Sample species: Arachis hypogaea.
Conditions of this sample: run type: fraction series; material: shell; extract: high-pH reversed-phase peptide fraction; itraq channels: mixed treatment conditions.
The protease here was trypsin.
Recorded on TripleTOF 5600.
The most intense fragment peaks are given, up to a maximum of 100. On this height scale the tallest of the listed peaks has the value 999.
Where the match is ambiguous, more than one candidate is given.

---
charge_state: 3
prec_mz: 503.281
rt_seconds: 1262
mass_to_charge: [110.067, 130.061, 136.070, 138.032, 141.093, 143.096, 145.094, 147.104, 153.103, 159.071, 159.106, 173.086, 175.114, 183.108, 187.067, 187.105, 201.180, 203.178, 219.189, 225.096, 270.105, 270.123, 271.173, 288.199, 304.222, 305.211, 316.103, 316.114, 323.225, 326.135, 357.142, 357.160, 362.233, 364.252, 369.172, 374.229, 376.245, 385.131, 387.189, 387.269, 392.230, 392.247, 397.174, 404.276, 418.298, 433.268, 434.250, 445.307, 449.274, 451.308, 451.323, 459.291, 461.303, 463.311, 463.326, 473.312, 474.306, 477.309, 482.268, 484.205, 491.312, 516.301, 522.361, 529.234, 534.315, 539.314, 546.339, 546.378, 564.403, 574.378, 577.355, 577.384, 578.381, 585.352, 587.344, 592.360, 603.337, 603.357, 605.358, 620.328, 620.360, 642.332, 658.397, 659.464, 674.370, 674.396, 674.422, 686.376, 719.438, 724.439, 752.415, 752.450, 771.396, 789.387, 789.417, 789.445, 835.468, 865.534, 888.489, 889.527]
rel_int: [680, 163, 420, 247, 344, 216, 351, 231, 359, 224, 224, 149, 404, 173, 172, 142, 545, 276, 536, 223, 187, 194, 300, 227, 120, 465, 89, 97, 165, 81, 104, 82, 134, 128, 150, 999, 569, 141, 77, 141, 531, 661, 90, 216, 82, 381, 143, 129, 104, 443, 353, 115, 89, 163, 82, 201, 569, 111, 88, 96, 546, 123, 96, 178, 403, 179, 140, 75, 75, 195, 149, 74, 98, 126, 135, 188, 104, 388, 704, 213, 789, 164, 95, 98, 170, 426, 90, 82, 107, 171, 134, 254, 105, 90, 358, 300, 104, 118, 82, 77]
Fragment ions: 620.360 b3 | 392.247 b1 | 474.306 y4 | 491.312 b2 | 789.417 y7 | 271.173 y2-NH3 | 288.199 y2 | 473.312 b2-H2O | 592.360 a3 | 674.370 y6 | 463.311 a2 | 387.269 y3 | 364.252 a1 | 719.438 b4 | 771.396 y7-H2O | 603.337 y5 | 316.114 int DAE | 888.489 y8 | 387.189 int AESV
Candidates:
1. (itraq8)-SVEVDAESVIR, confident, 99%
PTMs: an iTRAQ 8-plex tag on the N-terminus | Elemental formula: C57[13C]7H110N17[15N]O23 | Monoisotopic mass: 1506.8196 Da | Cleavages seen: 9 of 10 | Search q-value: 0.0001 | Residues whose order the peaks leave open: I10-R11